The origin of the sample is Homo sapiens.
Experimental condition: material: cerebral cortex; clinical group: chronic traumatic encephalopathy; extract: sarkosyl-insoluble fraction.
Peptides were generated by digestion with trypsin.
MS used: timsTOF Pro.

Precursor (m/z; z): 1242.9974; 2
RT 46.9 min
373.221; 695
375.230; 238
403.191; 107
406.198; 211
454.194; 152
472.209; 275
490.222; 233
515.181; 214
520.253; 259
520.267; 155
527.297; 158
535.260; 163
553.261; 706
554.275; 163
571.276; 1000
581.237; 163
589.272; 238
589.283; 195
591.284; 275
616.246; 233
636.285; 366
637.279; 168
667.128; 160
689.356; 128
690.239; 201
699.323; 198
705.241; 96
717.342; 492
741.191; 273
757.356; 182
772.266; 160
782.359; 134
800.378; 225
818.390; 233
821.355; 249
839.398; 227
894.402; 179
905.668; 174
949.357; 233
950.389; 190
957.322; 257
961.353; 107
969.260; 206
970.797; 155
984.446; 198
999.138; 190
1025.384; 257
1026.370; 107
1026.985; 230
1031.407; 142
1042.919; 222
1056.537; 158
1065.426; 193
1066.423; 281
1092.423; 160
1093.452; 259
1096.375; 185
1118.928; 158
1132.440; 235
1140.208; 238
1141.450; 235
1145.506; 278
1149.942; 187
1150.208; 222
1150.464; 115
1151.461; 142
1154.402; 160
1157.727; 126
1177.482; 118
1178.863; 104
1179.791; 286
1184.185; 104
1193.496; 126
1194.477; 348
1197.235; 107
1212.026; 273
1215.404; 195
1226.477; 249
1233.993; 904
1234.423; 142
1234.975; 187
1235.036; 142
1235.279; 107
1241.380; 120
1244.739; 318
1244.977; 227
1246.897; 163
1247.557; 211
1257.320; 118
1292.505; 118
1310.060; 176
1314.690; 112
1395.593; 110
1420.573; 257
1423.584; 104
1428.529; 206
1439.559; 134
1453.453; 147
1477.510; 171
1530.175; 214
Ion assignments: 373.221 -> y3, 472.209 -> b5-H2O, 490.222 -> b5, 520.253 -> y4, 571.276 -> b6-H2O, 589.283 -> b6, 699.323 -> b7-H2O, 717.342 -> b7, 757.356 -> y6-CH4SO, 800.378 -> b8-H2O, 818.390 -> b8, 821.355 -> y6, 950.389 -> y7, 1031.407 -> b10-NH3, 1065.426 -> y8, 1092.423 -> y18^2, 1141.450 -> y19-NH3^2, 1149.942 -> y19^2, 1177.482 -> b11, 1193.496 -> y9, 1233.993 -> p-H2O^2, 1292.505 -> b12, 1420.573 -> b13
Assignment: SVDTSVQTDDEDQDEWDM(ox)PTR
Confidence: high, 99%
Molecular formula: C99H149N27O46S
Share of listed intensity explained: 31%
Backbone bonds with an ion: 13 of 20
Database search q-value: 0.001
Source protein: Protein piccolo (PCLO, Q9Y6V0)
Organism: Homo sapiens
Measured neutral mass: 2483.980 Da